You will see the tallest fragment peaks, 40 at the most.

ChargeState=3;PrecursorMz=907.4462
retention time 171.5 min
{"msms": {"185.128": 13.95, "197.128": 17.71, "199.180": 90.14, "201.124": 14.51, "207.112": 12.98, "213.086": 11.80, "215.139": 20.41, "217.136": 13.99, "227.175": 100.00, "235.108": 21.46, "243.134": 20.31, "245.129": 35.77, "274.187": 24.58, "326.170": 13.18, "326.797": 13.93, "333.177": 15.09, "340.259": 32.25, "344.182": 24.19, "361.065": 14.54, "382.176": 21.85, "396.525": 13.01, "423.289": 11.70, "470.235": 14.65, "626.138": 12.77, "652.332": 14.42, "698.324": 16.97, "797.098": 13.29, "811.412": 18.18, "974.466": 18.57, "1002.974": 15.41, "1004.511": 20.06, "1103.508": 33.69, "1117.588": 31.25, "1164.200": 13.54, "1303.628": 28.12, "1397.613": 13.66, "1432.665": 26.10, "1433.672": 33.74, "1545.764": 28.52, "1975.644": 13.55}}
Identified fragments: [(333.177, "y3 +GEK"), (470.235, "y4 +H"), (698.324, "y6 +NN"), (811.412, "y7 +L"), (974.466, "y8 +Y"), (1103.508, "y9 +E"), (1303.628, "y11 +TV"), (1432.665, "y12 +E"), (1545.764, "y13 +L"), (227.175, "b2 +II"), (340.259, "b3 +I"), (199.180, "a2"), (185.128, "internal AL"), (201.124, "internal TV"), (215.139, "internal LE-CO"), (217.136, "internal IM-CO"), (243.134, "internal LE"), (245.129, "internal IM"), (326.170, "internal LET-H2O"), (344.182, "internal LET"), (1433.672, "y12 isotope")]
Possible identities:
  IIIMMGSGAETALETVEYLNNHGEK - 0.90
PTMs: none
Intensity explained: 66%
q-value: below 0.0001
Organism: Chlorobaculum tepidum
Neutral mass: 2719.317 Da
Residues the ladder does not order: M4-A12, T15-V16, G23-K25

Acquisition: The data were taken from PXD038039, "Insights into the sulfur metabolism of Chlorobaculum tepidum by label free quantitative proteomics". Source species: Chlorobaculum tepidum TLS. The digesting enzyme was trypsin. Fragmentation type: HCD.